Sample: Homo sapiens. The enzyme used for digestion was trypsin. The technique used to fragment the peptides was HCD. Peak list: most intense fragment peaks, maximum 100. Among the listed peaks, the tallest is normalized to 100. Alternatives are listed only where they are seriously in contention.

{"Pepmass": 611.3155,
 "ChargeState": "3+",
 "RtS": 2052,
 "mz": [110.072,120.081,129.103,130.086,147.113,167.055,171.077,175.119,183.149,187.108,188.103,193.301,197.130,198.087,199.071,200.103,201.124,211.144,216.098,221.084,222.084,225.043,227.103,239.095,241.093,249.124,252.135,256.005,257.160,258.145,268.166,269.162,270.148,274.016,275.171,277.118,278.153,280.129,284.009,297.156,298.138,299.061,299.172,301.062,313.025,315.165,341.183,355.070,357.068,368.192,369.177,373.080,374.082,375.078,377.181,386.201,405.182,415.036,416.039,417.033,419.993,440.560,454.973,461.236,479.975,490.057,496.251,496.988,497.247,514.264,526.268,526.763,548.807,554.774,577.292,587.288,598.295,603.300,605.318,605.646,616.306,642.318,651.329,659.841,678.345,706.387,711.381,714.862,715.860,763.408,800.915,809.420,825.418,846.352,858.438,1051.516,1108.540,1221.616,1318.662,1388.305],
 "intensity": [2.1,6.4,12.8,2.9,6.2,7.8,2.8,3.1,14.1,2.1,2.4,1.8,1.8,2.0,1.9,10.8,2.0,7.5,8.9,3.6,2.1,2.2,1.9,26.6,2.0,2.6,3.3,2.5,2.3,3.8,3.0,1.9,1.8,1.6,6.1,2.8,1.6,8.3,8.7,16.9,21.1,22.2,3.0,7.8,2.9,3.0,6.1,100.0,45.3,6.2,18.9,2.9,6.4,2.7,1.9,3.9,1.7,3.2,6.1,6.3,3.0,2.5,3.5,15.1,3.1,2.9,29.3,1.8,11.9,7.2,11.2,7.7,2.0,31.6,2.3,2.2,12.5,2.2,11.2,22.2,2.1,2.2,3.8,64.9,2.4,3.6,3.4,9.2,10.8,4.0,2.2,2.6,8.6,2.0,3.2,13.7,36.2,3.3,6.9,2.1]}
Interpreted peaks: imm(H) = 110.07, y1-H2O = 129.10, y1-NH3 = 130.09, y1 = 147.11, internal-PL-CO = 183.15, internal-SV = 187.11, a2 = 188.10, b2-H2O = 198.09, b2-NH3 = 199.07, internal-AQ = 200.10, internal-PL = 211.14, b2 = 216.10, internal-PE = 227.10, y2-H2O = 257.16, y2-NH3 = 258.15, internal-PLG = 268.17, y2 = 275.17, b3-H2O = 297.16, b3-NH3 = 298.14, internal-VAQ = 299.17, b3 = 315.17, b4-H2O = 368.19, b4-NH3 = 369.18, b4 = 386.20, y4 = 461.24, b5-H2O = 496.25, b5 = 514.26, y9++ = 526.27, y10++ = 554.77, y5 = 598.30, precursor-H2O+++ = 605.32, precursor-NH3+++ = 605.65, y12-NH3++ = 651.33, y12++ = 659.84, b7-H2O = 706.39, y6 = 711.38, b14++ = 714.86, b8-H2O = 763.41, y7 = 825.42, y9 = 1051.52, y10 = 1108.54, y11 = 1221.62, y12 = 1318.66
Best candidate: QSVAQPLGPENLHGEQK, confident, 99%
Molecular formula: C78H126N24O27 | Calculated mass: 1830.9224 Da | Precursor mass error: +1.2 ppm | Matched intensity: 54% | Cleavages seen: 14 of 16 | Protein: Ubiquitin carboxyl-terminal hydrolase 20 (USP20, Q9Y2K6) | Protein positions: 890-906 | Species: Homo sapiens | Precursor neutral mass: 1830.925 Da | Stretches of unproven order: Q1-S2, P9-E10